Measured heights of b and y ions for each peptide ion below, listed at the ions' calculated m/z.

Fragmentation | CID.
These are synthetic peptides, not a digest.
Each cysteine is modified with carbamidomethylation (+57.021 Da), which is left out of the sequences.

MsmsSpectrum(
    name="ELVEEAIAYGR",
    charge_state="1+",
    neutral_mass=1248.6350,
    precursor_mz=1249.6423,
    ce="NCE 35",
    peaks=[(395.204,5.5,"y3"),(466.241,12.7,"y4"),(471.245,2.1,"b4"),(579.325,13.4,"y5"),(600.288,3.8,"b5"),(650.362,100.0,"y6"),(671.325,15.3,"b6"),(779.405,94.4,"y7"),(784.409,11.2,"b7"),(855.446,8.4,"b8"),(908.447,8.7,"y8"),(1007.516,11.9,"y9"),(1018.509,2.7,"b9"),(1075.531,0.9,"b10"),(1120.600,71.2,"y10")]
)

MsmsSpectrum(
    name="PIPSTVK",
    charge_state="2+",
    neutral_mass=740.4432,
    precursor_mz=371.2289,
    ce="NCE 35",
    peaks=[(147.113,1.7,"y1"),(211.144,28.3,"b2"),(246.181,0.1,"y2"),(266.160,1.0,"y5^2+"),(308.197,0.3,"b3"),(322.703,0.1,"y6^2+"),(347.229,0.3,"y3"),(395.229,0.1,"b4"),(434.261,0.5,"y4"),(496.277,0.2,"b5"),(531.314,100.0,"y5"),(595.345,0.6,"b6"),(644.398,1.1,"y6")]
)

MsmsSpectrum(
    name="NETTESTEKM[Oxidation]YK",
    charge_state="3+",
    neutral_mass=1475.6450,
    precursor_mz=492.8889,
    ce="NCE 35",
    peaks=[(147.113,0.2,"y1"),(229.109,0.1,"y3^2+"),(244.093,9.6,"b2"),(293.157,0.3,"y4^2+"),(310.176,0.4,"y2"),(345.140,1.2,"b3"),(357.678,0.3,"y5^2+"),(408.202,0.8,"y6^2+"),(446.188,1.0,"b4"),(451.718,6.2,"y7^2+"),(457.212,1.6,"y3"),(510.728,0.7,"b9^2+"),(516.239,3.2,"y8^2+"),(566.763,17.6,"y9^2+"),(575.231,0.9,"b5"),(584.245,1.3,"b10^2+"),(585.307,1.1,"y4"),(617.287,100.0,"y10^2+"),(662.263,0.1,"b6"),(665.777,2.4,"b11^2+"),(681.808,6.0,"y11^2+"),(714.349,0.1,"y5"),(763.310,0.2,"b7"),(902.429,0.1,"y7"),(1031.471,0.1,"y8")]
)

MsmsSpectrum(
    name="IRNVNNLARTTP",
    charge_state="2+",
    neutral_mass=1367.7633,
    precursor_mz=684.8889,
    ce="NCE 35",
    peaks=[(217.118,2.1,"y2"),(270.192,25.1,"b2"),(318.166,0.4,"y3"),(356.198,12.1,"b6^2+"),(384.235,10.4,"b3"),(448.259,8.8,"b8^2+"),(474.267,11.7,"y4"),(483.304,10.1,"b4"),(493.275,3.2,"y9^2+"),(526.310,100.0,"b9^2+"),(545.304,23.6,"y5"),(550.296,24.2,"y10^2+"),(576.833,18.1,"b10^2+"),(597.347,33.7,"b5"),(627.357,67.7,"b11^2+"),(628.347,92.3,"y11^2+"),(658.388,28.7,"y6"),(711.390,20.3,"b6"),(772.431,22.6,"y7"),(824.474,29.4,"b7"),(886.474,37.5,"y8"),(895.511,43.8,"b8"),(985.543,36.8,"y9"),(1099.585,81.5,"y10"),(1152.660,0.5,"b10")]
)

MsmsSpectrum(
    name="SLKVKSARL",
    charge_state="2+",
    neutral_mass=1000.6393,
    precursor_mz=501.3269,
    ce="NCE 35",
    peaks=[(201.123,4.1,"b2"),(278.694,0.1,"b5^2+"),(287.687,1.1,"y5^2+"),(288.203,1.6,"y2"),(322.211,0.2,"b6^2+"),(329.218,10.1,"b3"),(337.221,1.1,"y6^2+"),(357.729,0.4,"b7^2+"),(359.240,7.7,"y3"),(401.269,98.3,"y7^2+"),(428.287,59.3,"b4"),(435.780,20.4,"b8^2+"),(446.272,47.3,"y4"),(457.811,9.8,"y8^2+"),(556.382,4.6,"b5"),(574.367,100.0,"y5"),(643.414,3.2,"b6"),(673.436,86.8,"y6"),(714.451,0.7,"b7"),(801.531,16.7,"y7"),(870.552,0.3,"b8"),(914.615,0.1,"y8")]
)